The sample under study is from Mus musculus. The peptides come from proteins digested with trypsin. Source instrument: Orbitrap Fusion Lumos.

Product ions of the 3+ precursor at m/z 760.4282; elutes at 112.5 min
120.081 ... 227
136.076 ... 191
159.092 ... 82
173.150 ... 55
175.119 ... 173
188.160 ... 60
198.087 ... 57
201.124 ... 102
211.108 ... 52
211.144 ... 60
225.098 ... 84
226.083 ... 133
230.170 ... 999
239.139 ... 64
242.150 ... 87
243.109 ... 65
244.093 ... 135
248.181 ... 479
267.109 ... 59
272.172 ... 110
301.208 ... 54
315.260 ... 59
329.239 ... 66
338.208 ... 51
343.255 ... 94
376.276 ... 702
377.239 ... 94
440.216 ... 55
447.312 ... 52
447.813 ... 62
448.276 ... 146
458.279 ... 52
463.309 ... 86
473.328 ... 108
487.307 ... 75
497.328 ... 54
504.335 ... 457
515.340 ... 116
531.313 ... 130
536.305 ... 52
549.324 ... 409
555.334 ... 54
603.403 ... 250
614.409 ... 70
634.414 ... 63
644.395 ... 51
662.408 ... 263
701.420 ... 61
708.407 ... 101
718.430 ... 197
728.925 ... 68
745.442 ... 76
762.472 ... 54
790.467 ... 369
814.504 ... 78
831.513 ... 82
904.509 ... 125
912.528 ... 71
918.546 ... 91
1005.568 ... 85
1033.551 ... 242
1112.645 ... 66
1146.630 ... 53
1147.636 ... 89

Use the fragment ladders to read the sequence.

The precursor at m/z 760.4282 with charge 3+ has a neutral mass of 2278.263 Da.

y ions, from the C-terminus, starting at water plus a proton (19.018):
y1 376.276: +357.258 = K(+229.16)
y2 504.335: +128.059 = Q
y3 603.403: +99.068 = V
y4 718.430: +115.027 = D
y5 831.513: +113.083 = L/I
y6 918.546: +87.033 = S
Beyond the last y ion, up to the whole peptide (MH+): 1360.72 = a gap that this step does not resolve

Beginning at a proton (1.007), read the b ions from the N-terminus:
b1 377.239: +376.232 = F with the terminal +229.16
b2 448.276: +71.037 = A
b3 549.324: +101.048 = T
b4 662.408: +113.084 = L/I
b5 790.467: +128.059 = Q
b6 904.509: +114.042 = N
b7 1033.551: +129.042 = E
b8 1146.630: +113.079 = L/I

Given the precursor mass, the b ion at 1146.630 and the y ion at 918.546 break bonds that are 215.10 apart: a gap consistent with N + T, or Q + S

The steps fix (tmt)-FATLQNEL[215.10 Da]SLDVQK(tmt), where a mass stands for residues that they leave open. Leu and Ile weigh the same, so both are written L.

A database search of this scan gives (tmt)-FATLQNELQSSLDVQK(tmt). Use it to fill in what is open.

215.10 Da is QS, whose residues add up to 215.091.
Whole peptide: calculated 2278.257 Da, measured 2278.263.

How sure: 0.99
Peak labels: 120.08 [imm. F] | 201.12 [int. SL] | 226.08 [int. NE-H2O] | 230.17 [whole tag] | 242.15 [int. LQ] | 243.11 [int. QN] | 244.09 [int. NE] | 376.28 [y1+] | 377.24 [b1+] | 448.28 [b2+] | 487.31 [y2-NH3+] | 504.34 [y2+] | 531.31 [b3-H2O+] | 549.32 [b3+] | 603.40 [y3+] | 634.41 [a4+] | 644.40 [b4-H2O+] | 662.41 [b4+] | 718.43 [y4+] | 762.47 [a5+] | 790.47 [b5+] | 831.51 [y5+] | 904.51 [b6+] | 918.55 [y6+] | 1033.55 [b7+] | 1146.63 [b8+]